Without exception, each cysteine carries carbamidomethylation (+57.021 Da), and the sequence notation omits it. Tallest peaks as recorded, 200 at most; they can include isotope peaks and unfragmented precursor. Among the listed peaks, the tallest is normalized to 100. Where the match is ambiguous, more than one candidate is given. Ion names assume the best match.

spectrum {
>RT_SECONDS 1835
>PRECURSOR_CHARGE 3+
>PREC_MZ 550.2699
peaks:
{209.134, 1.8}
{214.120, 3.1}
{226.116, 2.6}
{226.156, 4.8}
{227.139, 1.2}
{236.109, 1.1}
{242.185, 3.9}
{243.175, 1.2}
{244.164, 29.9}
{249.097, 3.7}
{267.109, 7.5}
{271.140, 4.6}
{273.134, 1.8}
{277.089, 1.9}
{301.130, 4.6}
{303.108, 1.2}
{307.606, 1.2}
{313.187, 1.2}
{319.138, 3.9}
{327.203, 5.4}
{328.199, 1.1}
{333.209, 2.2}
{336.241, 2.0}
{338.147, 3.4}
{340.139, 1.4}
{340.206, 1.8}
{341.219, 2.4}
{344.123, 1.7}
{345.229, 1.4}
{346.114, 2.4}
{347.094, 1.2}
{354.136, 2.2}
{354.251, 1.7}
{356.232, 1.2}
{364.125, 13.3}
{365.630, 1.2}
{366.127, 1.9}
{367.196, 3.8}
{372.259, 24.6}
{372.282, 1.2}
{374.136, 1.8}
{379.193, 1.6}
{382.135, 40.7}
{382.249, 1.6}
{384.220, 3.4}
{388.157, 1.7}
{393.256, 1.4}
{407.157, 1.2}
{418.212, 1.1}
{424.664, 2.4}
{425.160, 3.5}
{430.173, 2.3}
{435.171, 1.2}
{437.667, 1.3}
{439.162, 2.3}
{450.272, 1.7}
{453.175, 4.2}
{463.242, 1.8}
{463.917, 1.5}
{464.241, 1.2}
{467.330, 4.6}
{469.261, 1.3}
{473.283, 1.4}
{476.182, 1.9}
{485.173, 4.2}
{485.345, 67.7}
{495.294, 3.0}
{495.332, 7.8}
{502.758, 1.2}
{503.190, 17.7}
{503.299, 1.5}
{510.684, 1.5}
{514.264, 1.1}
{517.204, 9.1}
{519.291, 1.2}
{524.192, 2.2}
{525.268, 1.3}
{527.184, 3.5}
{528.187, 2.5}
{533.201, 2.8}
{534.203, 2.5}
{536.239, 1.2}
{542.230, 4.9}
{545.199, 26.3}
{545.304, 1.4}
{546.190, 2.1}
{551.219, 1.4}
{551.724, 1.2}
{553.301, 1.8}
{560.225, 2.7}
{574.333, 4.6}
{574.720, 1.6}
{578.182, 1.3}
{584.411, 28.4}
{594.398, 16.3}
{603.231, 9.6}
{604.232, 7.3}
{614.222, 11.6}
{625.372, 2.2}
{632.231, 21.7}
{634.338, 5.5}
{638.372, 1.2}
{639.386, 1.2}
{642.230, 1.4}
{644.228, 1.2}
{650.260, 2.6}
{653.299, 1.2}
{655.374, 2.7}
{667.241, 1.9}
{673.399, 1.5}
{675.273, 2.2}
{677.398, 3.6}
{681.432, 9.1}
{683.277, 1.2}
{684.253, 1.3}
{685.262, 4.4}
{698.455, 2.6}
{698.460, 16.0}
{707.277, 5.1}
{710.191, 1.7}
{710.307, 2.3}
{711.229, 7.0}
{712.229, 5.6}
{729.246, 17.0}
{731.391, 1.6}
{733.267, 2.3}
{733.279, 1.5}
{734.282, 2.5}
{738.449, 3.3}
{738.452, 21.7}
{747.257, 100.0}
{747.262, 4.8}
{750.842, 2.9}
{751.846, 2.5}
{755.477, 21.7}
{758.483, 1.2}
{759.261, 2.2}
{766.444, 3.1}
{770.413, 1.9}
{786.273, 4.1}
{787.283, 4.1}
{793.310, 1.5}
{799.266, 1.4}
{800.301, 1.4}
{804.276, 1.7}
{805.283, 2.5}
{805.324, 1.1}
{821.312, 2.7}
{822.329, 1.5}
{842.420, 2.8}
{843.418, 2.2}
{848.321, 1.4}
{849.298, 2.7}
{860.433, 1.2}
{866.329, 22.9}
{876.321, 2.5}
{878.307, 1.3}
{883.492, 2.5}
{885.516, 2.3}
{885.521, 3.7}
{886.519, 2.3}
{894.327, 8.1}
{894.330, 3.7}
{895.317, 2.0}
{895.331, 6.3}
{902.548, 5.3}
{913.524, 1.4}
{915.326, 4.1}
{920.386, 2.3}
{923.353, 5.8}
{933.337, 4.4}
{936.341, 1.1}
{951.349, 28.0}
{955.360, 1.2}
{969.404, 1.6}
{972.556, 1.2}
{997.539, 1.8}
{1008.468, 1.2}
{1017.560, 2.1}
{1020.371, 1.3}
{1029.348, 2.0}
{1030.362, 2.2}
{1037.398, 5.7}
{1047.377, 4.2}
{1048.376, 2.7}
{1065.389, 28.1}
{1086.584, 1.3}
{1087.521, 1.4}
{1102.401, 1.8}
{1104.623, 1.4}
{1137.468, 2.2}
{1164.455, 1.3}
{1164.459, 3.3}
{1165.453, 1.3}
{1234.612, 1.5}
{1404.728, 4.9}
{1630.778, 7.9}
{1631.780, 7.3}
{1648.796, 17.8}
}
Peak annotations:
m/z 244.164: y2+
m/z 372.259: y3+
m/z 485.345: y4+
m/z 243.175: y4++
m/z 584.411: y5+
m/z 698.455: y6+
m/z 755.477: y7+
m/z 902.548: y8+
m/z 634.338: y11++
m/z 1404.728: y12+
m/z 382.135: b3+
m/z 545.199: b4+
m/z 632.231: b5+
m/z 747.257: b6+
m/z 374.136: b6++
m/z 894.327: b7+
m/z 951.349: b8+
m/z 476.182: b8++
m/z 1065.389: b9+
m/z 533.201: b9++
m/z 1164.459: b10+
m/z 226.156: y2-H2O+
m/z 227.139: y2-NH3+
m/z 354.251: y3-H2O+
m/z 681.432: y6-NH3+
m/z 341.219: y6-NH3++
m/z 738.452: y7-NH3+
m/z 885.521: y8-NH3+
m/z 1086.584: y10-H2O+
m/z 364.125: b3-H2O+
m/z 527.184: b4-H2O+
m/z 614.222: b5-H2O+
m/z 729.246: b6-H2O+
m/z 876.321: b7-H2O+
m/z 933.337: b8-H2O+
m/z 1047.377: b9-H2O+
m/z 524.192: b9-H2O++
m/z 517.204: a4+
m/z 604.232: a5+
m/z 866.329: a7+
m/z 923.353: a8+
m/z 1037.398: a9+
m/z 1648.796: precursor+
m/z 214.120: internal-NV
m/z 242.185: internal-LK
m/z 249.097: internal-EH-H2O
m/z 267.109: internal-EH
m/z 271.140: internal-GNV
m/z 273.134: internal-HY-CO
m/z 301.130: internal-HY
m/z 319.138: internal-FGN
m/z 327.203: internal-NVL
m/z 366.127: internal-YSD
m/z 407.157: internal-SDFG
m/z 418.212: internal-FGNV
m/z 430.173: internal-EHY
m/z 503.190: internal-HYSD
m/z 528.187: b4-H2O+ 13C
m/z 886.519: y8-NH3+ 13C
m/z 895.331: b7+ 13C
m/z 1048.376: b9-H2O+ 13C
m/z 1165.453: b10+ 13C
What it could be:
1. DEHYSDFGNVLKPK, probability 99%
Molecular formula: C74H109N19O24
Calculated mass: 1647.7893 Da
Intensity explained: 67%
Cleavages seen: 11 of 13
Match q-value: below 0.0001
From protein: TonB-dependent outer membrane receptor (CCNA_01034, A0A0H3C8G9)
Species: Caulobacter vibrioides

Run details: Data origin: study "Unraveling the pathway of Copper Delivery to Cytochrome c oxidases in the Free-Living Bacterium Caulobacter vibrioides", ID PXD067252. The analysed material came from Caulobacter vibrioides NA1000. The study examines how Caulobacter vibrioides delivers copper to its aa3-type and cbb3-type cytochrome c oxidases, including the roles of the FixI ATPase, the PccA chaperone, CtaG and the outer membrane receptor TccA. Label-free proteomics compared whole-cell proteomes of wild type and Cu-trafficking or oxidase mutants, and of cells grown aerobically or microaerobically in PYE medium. The sample: strain: NA1000; material: whole cells. Enzyme: trypsin. Note that the instrument was timsTOF Pro.